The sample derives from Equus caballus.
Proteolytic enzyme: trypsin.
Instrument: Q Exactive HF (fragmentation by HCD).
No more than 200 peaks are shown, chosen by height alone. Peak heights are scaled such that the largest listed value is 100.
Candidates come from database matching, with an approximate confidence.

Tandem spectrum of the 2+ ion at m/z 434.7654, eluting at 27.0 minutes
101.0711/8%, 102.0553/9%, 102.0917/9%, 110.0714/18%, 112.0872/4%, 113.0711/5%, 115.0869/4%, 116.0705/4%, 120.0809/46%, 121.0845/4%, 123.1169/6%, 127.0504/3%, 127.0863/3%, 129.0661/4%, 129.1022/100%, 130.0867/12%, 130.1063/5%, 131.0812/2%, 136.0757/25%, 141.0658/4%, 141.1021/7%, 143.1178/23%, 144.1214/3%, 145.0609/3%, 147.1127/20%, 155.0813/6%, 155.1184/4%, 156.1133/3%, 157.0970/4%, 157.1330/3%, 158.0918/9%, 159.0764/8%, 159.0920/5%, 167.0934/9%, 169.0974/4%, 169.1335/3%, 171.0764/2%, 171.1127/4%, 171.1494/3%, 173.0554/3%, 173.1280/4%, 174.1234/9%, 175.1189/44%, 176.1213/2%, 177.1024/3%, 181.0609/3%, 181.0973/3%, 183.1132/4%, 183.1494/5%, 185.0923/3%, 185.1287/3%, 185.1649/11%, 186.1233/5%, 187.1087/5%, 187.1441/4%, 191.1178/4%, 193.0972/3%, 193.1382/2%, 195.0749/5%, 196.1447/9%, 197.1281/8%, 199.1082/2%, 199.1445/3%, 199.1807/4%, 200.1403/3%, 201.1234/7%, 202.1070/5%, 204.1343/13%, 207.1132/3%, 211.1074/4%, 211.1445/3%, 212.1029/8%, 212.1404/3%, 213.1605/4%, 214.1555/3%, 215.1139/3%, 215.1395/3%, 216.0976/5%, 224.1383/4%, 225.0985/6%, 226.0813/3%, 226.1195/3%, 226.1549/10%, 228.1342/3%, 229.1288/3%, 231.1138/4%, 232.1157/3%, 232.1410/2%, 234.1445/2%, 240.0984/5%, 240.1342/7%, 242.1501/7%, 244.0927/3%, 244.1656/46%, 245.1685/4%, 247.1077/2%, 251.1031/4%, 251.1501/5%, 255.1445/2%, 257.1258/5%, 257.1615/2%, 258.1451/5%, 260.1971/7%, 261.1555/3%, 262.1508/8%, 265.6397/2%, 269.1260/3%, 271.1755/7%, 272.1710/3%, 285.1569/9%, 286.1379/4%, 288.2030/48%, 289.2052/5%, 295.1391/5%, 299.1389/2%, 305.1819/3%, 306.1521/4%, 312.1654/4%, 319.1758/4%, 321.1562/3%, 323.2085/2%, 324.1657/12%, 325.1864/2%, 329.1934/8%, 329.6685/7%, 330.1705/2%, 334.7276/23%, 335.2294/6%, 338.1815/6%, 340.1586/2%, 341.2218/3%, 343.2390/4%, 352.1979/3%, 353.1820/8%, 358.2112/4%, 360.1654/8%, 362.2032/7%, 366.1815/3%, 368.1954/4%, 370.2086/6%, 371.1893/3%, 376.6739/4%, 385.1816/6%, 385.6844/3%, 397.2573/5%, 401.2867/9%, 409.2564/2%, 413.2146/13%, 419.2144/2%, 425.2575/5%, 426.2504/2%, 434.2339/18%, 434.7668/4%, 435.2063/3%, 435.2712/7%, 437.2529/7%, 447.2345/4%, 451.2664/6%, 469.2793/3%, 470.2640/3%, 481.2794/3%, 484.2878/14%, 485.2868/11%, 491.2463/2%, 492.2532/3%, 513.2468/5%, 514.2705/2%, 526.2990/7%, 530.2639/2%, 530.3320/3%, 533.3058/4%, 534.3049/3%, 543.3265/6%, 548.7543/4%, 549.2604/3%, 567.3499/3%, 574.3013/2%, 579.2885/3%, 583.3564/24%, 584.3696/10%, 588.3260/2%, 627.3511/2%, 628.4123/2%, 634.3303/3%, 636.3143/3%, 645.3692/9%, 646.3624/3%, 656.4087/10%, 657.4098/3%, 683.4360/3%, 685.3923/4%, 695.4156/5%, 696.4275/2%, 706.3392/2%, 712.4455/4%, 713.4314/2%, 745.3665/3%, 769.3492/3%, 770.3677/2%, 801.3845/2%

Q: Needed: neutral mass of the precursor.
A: Applying (m/z − 1.00728) × 2 yields 867.516 Da.

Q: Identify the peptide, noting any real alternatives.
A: [+57.0215]-VQQLVPK (high)

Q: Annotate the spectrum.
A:
a1: 129.1022
y2: 244.1656
y1: 147.1127
b3: 413.2146
y1-17: 130.0867
y2-18: 226.1549
y5: 584.3696
b2: 285.1569
Q immonium: 101.0711
b4: 526.2990
int QQL: 370.2086
y6-17: 695.4156
a1 M+1: 130.1063
y3: 343.2390
y2 M+1: 245.1685
precursor(2+): 434.7668
b1: 157.0970
int QQLV: 469.2793
y5-17: 567.3499
a2: 257.1615
precursor-17(2+): 426.2504

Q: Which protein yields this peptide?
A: F-actin cross-linking protein (ACTN4, A0A3Q2GVL2), residues 626 to 632.